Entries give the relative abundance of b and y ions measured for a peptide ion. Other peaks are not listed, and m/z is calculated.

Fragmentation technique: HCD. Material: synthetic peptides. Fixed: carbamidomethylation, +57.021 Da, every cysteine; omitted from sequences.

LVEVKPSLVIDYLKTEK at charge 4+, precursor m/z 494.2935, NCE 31
- ion 147.113: 20 <y1>
- ion 213.160: 50 <b2>
- ion 261.153: 3 <y6^3>
- ion 276.155: 5 <y2>
- ion 342.202: 9 <b3>
- ion 377.203: 14 <y3>
- ion 391.226: 24 <y6^2>
- ion 448.740: 18 <y7^2>
- ion 469.269: 8 <y12^3>
- ion 505.282: 59 <y8^2>
- ion 511.968: 15 <y13^3>
- ion 544.991: 6 <y14^3>
- ion 554.816: 14 <y9^2>
- ion 588.005: 35 <y15^3>
- ion 611.358: 7 <y10^2>
- ion 618.382: 25 <y5>
- ion 621.028: 52 <y16^3>
- ion 654.874: 7 <y11^2>
- ion 703.401: 100 <y12^2>
- ion 735.434: 36 <b13^2>
- ion 753.451: 46 <b7>
- ion 767.448: 28 <y13^2>
- ion 781.445: 40 <y6>
- ion 816.982: 10 <y14^2>
- ion 866.535: 7 <b8>
- ion 881.503: 6 <y15^2>
- ion 896.472: 89 <y7>
- ion 965.603: 5 <b9>
- ion 1009.556: 46 <y8>
- ion 1108.625: 8 <y9>

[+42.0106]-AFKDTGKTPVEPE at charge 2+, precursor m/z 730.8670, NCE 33
- ion 148.060: 12 <y1>
- ion 245.113: 100 <y2>
- ion 261.123: 2 <b2>
- ion 389.218: 2 <b3>
- ion 446.232: 2 <b8^2>
- ion 504.245: 11 <b4>
- ion 570.277: 8 <y5>
- ion 600.809: 2 <y11^2>
- ion 605.293: 4 <b5>
- ion 608.814: 3 <b11^2>
- ion 657.340: 2 <b12^2>
- ion 662.314: 3 <b6>
- ion 671.325: 2 <y6>
- ion 790.409: 5 <b7>
- ion 856.441: 4 <y8>
- ion 891.457: 8 <b8>
- ion 1072.516: 4 <y10>
- ion 1087.578: 4 <b10>
- ion 1216.621: 11 <b11>

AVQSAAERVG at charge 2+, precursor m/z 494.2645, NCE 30
- ion 171.113: 31 <b2>
- ion 175.108: 4 <y2>
- ion 266.148: 2 <y5^2>
- ion 299.171: 20 <b3>
- ion 301.666: 3 <y6^2>
- ion 331.209: 13 <y3>
- ion 386.203: 5 <b4>
- ion 407.214: 3 <b8^2>
- ion 409.212: 17 <y8^2>
- ion 457.241: 1 <b5>
- ion 458.746: 1 <y9^2>
- ion 460.251: 21 <y4>
- ion 531.289: 49 <y5>
- ion 602.326: 35 <y6>
- ion 689.358: 100 <y7>
- ion 813.421: 3 <b8>
- ion 817.416: 57 <y8>

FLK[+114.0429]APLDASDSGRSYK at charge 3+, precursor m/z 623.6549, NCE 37
- ion 147.113: 96 <y1>
- ion 199.108: 13 <y3^2>
- ion 261.160: 31 <b2>
- ion 349.185: 21 <y6^2>
- ion 397.208: 32 <y3>
- ion 450.215: 13 <y8^2>
- ion 485.733: 18 <y9^2>
- ion 503.298: 39 <b3>
- ion 543.247: 14 <y10^2>
- ion 574.335: 26 <b4>
- ion 610.331: 21 <y5>
- ion 648.315: 77 <y12^2>
- ion 683.833: 35 <y13^2>
- ion 697.363: 100 <y6>
- ion 812.390: 61 <y7>
- ion 899.422: 92 <y8>
- ion 970.459: 84 <y9>
- ion 1085.486: 85 <y10>
- ion 1198.570: 31 <y11>
- ion 1295.623: 57 <y12>

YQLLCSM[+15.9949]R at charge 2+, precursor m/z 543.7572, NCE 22
- ion 175.119: 2 <y1>
- ion 292.129: 78 <b2>
- ion 322.154: 1 <y2>
- ion 398.196: 4 <y6^2>
- ion 405.213: 27 <b3>
- ion 409.186: 7 <y3>
- ion 462.225: 9 <y7^2>
- ion 518.297: 7 <b4>
- ion 569.217: 31 <y4>
- ion 678.328: 2 <b5>
- ion 682.301: 41 <y5>
- ion 795.385: 100 <y6>
- ion 923.444: 2 <y7>